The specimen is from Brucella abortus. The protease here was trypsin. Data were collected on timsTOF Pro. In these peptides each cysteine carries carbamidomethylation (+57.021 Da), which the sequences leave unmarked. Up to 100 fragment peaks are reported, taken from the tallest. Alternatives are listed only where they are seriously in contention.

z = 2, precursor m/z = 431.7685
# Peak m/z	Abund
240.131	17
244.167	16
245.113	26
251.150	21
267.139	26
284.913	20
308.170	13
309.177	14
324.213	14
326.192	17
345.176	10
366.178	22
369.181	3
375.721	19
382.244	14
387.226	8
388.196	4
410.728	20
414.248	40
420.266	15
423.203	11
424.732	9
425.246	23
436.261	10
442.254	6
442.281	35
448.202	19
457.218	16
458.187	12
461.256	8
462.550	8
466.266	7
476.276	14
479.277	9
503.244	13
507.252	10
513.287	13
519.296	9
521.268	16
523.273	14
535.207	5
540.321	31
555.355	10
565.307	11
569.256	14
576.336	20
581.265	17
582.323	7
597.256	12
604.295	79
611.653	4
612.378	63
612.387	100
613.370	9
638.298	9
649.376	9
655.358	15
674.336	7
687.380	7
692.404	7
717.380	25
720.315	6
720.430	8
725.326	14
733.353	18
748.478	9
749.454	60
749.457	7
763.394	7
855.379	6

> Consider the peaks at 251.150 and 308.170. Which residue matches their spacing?
Taking the difference yields 57.020, in agreement with glycine (G), residue mass 57.021.

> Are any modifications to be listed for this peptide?
No.

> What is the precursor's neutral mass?
M = (m/z − 1.00728) × 2 = 861.522 Da.

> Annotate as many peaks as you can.
442.281: y4
555.355: y5 +L
612.387: y6 +G
749.454: y7 +H
251.150: b2 +IH
308.170: b3 +G
425.246: y4-NH3

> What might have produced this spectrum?
1. IHGLPGLR (confident, 98%)